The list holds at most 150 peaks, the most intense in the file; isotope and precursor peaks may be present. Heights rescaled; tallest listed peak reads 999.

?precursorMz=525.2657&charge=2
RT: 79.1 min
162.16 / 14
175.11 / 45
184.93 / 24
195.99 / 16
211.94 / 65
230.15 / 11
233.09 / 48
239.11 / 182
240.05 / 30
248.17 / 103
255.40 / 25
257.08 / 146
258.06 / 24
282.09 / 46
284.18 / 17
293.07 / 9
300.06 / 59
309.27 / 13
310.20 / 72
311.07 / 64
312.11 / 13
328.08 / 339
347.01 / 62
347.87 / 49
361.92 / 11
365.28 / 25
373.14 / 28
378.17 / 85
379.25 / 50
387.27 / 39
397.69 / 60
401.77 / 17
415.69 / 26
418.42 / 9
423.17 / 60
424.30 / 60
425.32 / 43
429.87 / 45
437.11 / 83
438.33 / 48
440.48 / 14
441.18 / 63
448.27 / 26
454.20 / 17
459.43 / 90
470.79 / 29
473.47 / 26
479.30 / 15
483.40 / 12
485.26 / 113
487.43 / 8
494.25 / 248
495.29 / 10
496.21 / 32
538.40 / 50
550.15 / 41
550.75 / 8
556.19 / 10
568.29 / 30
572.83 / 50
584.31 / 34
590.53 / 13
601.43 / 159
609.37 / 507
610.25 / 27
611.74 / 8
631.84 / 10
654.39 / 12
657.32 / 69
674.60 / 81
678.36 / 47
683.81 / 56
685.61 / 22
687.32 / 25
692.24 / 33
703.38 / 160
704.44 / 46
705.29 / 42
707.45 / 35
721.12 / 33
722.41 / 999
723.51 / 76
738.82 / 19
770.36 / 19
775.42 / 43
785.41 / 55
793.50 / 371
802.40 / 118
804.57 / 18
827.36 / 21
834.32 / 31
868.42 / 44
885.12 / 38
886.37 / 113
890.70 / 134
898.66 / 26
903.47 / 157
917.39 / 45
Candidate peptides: {"[Formyl]-NNALDFVTK": "65%", "none of these": "35%"}
Observed mass: 1048.517 Da
What each peak is: y2 at 248.17; y4 at 494.25; y5 at 609.37; y6 at 722.41; y7 at 793.50; b2 at 257.08; b3 at 328.08; b4 at 441.18; b6 at 703.38; b7 at 802.40; b8 at 903.47; y7-H2O at 775.42; b2-H2O at 239.11; b3-H2O at 310.20; b4-H2O at 423.17; b7-NH3 at 785.41; b8-NH3 at 886.37; a3 at 300.06; y4 isotope at 495.29; y5 isotope at 610.25; y6 isotope at 723.51

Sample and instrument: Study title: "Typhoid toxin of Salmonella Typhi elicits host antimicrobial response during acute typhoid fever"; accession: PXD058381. Sample origin: Homo sapiens. Sample details: material: blood plasma, immunodepleted of 14 abundant proteins. The peptides come from proteins digested with trypsin. For these measurements the instrument was LTQ Orbitrap Elite and fragmentation was done by CID. The fragment scans are low resolution (about ±0.5 m/z).